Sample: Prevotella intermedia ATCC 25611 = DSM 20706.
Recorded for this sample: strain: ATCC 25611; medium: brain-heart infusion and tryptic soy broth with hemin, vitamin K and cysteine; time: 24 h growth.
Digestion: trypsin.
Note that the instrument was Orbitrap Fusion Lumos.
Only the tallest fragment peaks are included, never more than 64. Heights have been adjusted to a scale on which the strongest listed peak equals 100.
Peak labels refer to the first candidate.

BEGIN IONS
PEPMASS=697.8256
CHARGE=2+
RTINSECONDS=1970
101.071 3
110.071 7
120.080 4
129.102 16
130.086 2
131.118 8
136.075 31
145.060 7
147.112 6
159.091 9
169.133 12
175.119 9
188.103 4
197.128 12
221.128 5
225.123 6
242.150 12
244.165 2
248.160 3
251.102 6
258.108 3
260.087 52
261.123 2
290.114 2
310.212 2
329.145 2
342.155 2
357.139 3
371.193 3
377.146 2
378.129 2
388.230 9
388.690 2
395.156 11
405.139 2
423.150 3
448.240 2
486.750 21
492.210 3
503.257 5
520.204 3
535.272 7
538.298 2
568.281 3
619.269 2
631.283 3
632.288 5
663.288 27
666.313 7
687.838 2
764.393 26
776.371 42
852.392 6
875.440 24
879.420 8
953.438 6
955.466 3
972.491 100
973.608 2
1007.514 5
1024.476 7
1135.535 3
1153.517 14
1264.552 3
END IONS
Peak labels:
- y1+ +R, 175.119
- y3+ +NV, 388.230
- y4+ +D, 503.257
- y5+ +C(cam), 663.288
- y6+ +I, 776.371
- y6++, 388.690
- y7+ +V, 875.440
- y8+ +P, 972.491
- y8++, 486.750
- y9++ +Y, 568.281
- b2+ +SG, 145.060
- b3+ +D, 260.087
- b4+ +Y, 423.150
- b5+ +P, 520.204
- b6+ +V, 619.269
- y8-NH3+, 955.466
- b4-H2O+, 405.139
- a4+, 395.156
- a5+, 492.210
- internal PV-CO, 169.133
- internal PV, 197.128
- internal YP, 261.123
- internal PVI, 310.212
- internal DNV, 329.145
- imm Y, 136.075
Putative IDs: {"SGDYPVIC(cam)DNVR": 0.90}
Modifications: carbamidomethylation on C8
Calculated mass: 1393.6296 Da
Backbone bonds with an ion: 9 of 11
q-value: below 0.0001
Precursor neutral mass: 1393.637 Da
Stretches of unproven order: S1-G2, N10-V11
Apparently also in the isolation window: IQEATWMSAETK, 2+, precursor 697.83. Ions: y1+ 147.112, b2+ 242.150, y2+ 248.160, b3+ 371.193, y4+ 448.240, y5+ 535.272, y6+ 666.313, y7+ 852.392, y8+ 953.438, y9+ 1024.476, y10+ 1153.517